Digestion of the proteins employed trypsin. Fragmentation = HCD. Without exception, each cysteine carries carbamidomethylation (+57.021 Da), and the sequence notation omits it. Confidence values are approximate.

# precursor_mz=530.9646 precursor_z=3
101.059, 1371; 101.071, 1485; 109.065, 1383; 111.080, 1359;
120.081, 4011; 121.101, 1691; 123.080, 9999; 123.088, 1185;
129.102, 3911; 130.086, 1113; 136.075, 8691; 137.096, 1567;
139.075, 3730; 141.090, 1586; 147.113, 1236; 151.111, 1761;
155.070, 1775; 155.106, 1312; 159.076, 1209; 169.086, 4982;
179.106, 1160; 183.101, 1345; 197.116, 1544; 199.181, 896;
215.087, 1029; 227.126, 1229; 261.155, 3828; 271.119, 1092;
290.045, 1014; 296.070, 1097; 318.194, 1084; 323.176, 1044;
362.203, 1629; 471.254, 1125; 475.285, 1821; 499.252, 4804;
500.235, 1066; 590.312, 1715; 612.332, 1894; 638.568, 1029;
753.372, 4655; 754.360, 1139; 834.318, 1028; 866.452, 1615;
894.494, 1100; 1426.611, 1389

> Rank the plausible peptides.
DAQALLLLYDITNK (very high)

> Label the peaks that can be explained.
147.113	y1
261.155	y2
362.203	y3
475.285	y4
590.312	y5
753.372	y6
866.452	y7
499.252	b5
612.332	b6
129.102	y1-H2O
130.086	y1-NH3
159.076	a2
471.254	a5
101.071	immonium Q
136.075	immonium Y

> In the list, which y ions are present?
y1, y2, y3, y4, y5, y6 and y7.

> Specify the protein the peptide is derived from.
Ras-related protein Rab-37 (RAB37, Q96AX2), residues 102 to 115.

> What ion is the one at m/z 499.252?
The signal at m/z 499.252 is annotated b5: the first 5 residues (DAQAL), charge 1+.

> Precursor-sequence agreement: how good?
m/z (calc) = 530.9628; error = +3.5 ppm.